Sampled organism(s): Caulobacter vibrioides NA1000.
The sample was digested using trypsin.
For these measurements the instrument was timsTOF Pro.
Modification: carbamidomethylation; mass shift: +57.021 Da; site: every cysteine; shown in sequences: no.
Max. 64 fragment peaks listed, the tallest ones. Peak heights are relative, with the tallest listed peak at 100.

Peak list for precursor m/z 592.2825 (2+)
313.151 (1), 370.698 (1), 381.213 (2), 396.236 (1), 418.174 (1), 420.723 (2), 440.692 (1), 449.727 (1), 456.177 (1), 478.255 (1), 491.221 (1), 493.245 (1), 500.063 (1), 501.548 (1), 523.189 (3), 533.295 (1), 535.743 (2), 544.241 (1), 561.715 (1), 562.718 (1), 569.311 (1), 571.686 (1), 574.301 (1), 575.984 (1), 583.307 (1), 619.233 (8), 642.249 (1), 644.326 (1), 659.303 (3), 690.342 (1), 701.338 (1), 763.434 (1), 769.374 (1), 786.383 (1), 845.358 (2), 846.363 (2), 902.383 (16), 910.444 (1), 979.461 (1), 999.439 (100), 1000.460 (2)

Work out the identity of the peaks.
381.21: y3+ +FSK | 659.30: y5+ +YD | 845.36: y7+ +GE | 902.38: y8+ +G | 999.44: y9+ +P | 535.74: y10++ +A | 491.22: y9-H2O++ | 619.23: internal-PGGEYD

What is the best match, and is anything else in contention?
LAPGGEYDFSK (99%)

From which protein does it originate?
2,3-bisphosphoglycerate-dependent phosphoglycerate mutase (gpmA, B8GYN6), residues 124 to 134.

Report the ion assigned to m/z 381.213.
Ion: y3+. m/z: 381.213. Corresponds to the last 3 residues (FSK), charge 1+.